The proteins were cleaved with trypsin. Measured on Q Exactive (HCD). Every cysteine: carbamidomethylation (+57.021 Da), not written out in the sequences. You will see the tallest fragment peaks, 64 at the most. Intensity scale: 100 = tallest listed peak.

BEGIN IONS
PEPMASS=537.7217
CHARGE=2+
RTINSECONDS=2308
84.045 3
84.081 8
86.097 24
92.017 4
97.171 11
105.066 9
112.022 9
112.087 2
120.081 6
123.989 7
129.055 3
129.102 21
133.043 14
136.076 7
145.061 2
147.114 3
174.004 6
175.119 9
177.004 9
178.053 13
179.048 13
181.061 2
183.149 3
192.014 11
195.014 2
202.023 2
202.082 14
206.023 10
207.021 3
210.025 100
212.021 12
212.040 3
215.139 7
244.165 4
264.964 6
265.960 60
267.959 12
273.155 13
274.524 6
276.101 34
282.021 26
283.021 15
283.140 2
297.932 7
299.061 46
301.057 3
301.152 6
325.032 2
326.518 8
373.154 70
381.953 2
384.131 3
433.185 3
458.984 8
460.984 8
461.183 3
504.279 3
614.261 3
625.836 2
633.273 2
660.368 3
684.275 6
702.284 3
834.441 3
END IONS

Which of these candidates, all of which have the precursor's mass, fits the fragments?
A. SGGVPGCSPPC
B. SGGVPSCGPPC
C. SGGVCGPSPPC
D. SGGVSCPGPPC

Option C: SGGVCGPSPPC.

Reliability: near certain
Assignments:
179.048  y1
276.101  y2
373.154  y3
614.261  y6
145.061  b2
202.082  b3
301.152  b4
461.183  b5
702.284  b8
283.140  b4-H2O
684.275  b8-H2O
273.155  a4
433.185  a5
133.043  immonium C(cam)